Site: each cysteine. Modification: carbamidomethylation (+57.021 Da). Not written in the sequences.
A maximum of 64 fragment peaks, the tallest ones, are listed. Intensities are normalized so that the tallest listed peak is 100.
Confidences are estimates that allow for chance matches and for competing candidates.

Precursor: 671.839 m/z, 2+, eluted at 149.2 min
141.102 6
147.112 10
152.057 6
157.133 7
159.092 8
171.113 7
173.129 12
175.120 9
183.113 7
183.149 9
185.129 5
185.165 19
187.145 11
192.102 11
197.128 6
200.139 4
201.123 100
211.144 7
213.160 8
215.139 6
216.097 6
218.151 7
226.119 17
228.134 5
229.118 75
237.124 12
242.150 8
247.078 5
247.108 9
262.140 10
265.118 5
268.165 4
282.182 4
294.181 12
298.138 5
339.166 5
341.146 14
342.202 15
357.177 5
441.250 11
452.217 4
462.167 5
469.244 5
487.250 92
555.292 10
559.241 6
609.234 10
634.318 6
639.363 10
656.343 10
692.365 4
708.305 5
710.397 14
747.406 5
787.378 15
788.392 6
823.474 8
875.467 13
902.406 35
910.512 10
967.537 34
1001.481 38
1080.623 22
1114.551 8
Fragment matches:
  147.11 y1
  294.18 y2
  441.25 y3
  555.29 y4
  656.34 y5
  787.38 y6
  902.41 y7
  1001.48 y8
  1114.55 y9
  229.12 b2
  342.20 b3
  788.39 b7
  201.12 a2
  462.17 internal-DMTN
Rank 1: DLIVDMTNFFK
Est. probability: 0.99
Other contenders: none
Modifications: none
Formula: C62H95N13O18S
Cleavages seen: 9 of 10
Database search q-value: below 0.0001
Source protein: Succinate dehydrogenase iron-sulfur subunit (sdhB, Q1LKG6)
Taxon: Cupriavidus metallidurans
Observed mass: 1341.663 Da

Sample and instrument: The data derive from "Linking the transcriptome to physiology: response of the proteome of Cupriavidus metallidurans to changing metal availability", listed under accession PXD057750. The sample material stems from Cupriavidus metallidurans CH34. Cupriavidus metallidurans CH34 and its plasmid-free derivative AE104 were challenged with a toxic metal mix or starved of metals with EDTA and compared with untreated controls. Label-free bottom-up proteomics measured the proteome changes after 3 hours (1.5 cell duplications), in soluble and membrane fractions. Conditions of this sample: medium: Tris-buffered mineral salt medium with sodium gluconate. Digestion was done with trypsin. For these measurements the instrument was Orbitrap Exploris 480 and fragmentation was done by HCD.